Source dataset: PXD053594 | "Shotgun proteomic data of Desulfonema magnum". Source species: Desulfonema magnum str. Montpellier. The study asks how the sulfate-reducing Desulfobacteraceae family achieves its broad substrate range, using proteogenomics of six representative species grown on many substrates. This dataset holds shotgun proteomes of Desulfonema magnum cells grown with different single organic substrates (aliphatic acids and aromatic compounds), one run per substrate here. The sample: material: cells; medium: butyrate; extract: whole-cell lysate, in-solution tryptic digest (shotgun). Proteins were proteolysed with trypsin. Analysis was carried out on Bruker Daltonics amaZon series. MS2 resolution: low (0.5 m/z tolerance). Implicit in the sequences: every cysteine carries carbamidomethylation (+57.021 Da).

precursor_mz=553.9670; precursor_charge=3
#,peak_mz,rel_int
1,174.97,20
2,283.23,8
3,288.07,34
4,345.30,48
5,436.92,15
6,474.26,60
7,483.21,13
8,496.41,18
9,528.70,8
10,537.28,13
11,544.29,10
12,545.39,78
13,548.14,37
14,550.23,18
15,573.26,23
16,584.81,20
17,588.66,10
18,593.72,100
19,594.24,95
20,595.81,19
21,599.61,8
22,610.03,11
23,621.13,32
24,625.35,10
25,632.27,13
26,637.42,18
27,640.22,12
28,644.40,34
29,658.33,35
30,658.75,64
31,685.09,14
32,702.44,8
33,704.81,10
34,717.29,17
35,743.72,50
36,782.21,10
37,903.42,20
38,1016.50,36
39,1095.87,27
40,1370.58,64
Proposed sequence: TGETQSIADLVAEGIR, very strong, 99%
Precursor mass error: +19.0 ppm; Explained intensity: 55%; Bonds covered: 10 of 15; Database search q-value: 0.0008; Protein match: Flavodoxin domain-containing protein (dnm_085590, A0A975BVG1); Position in protein: 12-27; Measured neutral mass: 1658.879 Da
Fragment matches: 345.30 y3; 474.26 y4; 545.39 y5; 644.40 y6; 436.92 y8++; 528.70 y10++; 288.07 b3; 717.29 b7; 903.42 b9; 1016.50 b10; 593.72 b12++; 658.75 b13++; 743.72 b15++; 584.81 b12-H2O++; 548.14 p-H2O+++